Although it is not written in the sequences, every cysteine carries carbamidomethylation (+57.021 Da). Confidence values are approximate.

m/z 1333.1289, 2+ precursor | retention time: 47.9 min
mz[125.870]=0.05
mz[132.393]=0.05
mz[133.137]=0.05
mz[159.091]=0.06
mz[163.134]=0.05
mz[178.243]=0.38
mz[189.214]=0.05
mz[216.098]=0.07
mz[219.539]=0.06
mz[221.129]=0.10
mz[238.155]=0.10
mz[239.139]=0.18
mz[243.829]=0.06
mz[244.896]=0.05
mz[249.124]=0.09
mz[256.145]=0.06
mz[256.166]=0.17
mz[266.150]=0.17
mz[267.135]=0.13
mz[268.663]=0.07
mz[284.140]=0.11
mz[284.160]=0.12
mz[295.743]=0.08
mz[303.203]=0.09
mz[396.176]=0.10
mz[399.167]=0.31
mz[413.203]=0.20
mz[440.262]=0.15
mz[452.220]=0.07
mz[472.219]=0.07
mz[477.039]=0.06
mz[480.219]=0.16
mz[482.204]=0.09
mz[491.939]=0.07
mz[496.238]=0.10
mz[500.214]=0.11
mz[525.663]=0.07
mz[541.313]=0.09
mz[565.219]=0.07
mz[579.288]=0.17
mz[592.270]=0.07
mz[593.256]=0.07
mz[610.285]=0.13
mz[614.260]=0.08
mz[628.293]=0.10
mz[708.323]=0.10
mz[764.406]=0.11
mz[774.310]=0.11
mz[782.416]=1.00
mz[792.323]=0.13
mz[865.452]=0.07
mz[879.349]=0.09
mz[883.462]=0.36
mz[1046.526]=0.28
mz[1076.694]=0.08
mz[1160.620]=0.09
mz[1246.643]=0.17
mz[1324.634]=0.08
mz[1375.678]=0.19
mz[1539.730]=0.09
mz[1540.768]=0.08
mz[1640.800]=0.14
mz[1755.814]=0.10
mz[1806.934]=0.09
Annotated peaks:
W immonium 159.091
internal TN 216.098
internal PW-CO 256.145
a2 256.166
b2-H2O 266.150
b2-NH3 267.135
internal PW 284.140
b2 284.160
y3 303.203
b3-NH3 396.176
internal PWD 399.167
b3 413.203
y4 440.262
internal PGSTH 480.219
b4-H2O 496.238
internal PWDT 500.214
y5 541.313
internal PGSTHV 579.288
b5-H2O 610.285
b5 628.293
b6-NH3 708.323
y8-H2O 764.406
y8 782.416
internal PWDTYE 792.323
y9-H2O 865.452
y9 883.462
y10 1046.526
y12 1246.643
y13 1375.678
Match: (ac)-QLETNPWDTYESIYTPGSTHVGK, probability 80%

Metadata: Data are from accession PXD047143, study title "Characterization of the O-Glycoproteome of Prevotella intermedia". Taxon: Prevotella intermedia ATCC 25611 = DSM 20706. The sample: strain: ATCC 25611. The protein sample was treated with trypsin for digestion. Spectra were recorded on Orbitrap Fusion Lumos using HCD fragmentation.